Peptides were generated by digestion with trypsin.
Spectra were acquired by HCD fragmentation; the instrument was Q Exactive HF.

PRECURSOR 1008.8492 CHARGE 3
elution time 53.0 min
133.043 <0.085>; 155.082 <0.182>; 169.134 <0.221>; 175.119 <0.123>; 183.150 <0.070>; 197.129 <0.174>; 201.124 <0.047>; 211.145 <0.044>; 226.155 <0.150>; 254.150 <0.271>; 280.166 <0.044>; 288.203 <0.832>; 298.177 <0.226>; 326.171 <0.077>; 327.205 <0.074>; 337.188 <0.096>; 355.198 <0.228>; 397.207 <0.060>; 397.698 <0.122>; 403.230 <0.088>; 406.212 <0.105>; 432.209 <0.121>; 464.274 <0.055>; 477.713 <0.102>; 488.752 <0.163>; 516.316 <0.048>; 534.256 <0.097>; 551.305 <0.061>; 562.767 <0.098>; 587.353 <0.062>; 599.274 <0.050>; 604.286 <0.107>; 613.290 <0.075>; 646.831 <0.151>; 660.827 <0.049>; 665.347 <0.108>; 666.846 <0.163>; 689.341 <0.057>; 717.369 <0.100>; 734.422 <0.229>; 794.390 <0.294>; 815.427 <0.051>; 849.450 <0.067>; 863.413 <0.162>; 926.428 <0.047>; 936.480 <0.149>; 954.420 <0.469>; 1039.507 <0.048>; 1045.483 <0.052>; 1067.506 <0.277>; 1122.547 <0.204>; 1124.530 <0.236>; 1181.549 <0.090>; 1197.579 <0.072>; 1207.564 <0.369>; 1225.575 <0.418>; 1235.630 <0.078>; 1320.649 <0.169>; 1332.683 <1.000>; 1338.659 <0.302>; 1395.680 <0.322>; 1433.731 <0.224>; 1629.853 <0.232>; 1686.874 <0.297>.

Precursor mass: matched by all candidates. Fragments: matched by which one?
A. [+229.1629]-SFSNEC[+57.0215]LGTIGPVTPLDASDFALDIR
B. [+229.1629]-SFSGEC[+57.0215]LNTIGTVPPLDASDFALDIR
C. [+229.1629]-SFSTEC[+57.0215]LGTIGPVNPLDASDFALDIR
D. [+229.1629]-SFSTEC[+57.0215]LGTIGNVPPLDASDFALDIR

Chosen: A ([+229.1629]-SFSNEC[+57.0215]LGTIGPVTPLDASDFALDIR). Matching the b and y ions to the spectrum gives 27 for A, 21 for B, 14 for C and 14 for D.

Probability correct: 99%
Ion assignments: [(1332.683, "y12"), (288.203, "y2"), (954.420, "b6"), (1225.575, "b9"), (1207.564, "b9-H2O"), (1395.680, "b11"), (1338.659, "b10"), (1686.874, "y16"), (794.390, "b5"), (1067.506, "b7"), (254.150, "GPV internal"), (1124.530, "b8"), (1629.853, "y15"), (734.422, "y6"), (355.198, "GPVT internal"), (298.177, "PVT internal"), (1433.731, "y13"), (169.134, "PV-CO internal"), (1122.547, "y10"), (155.082, "GP internal"), (197.129, "PV internal"), (1320.649, "b10-H2O"), (666.846, "y12++"), (936.480, "y8"), (175.119, "y1"), (665.347, "b4"), (717.369, "y13++"), (403.230, "y3"), (133.043, "immonium C(cam)"), (1235.630, "y11"), (326.171, "PLD internal"), (1197.579, "a9"), (183.150, "PL-CO internal"), (849.450, "y7"), (587.353, "y5"), (551.305, "b3"), (397.207, "PLDA internal"), (464.274, "b2"), (815.427, "y15++"), (1039.507, "a7"), (516.316, "y4"), (926.428, "a6"), (201.124, "VT internal"), (211.145, "PL internal"), (280.166, "PVT-H2O internal")]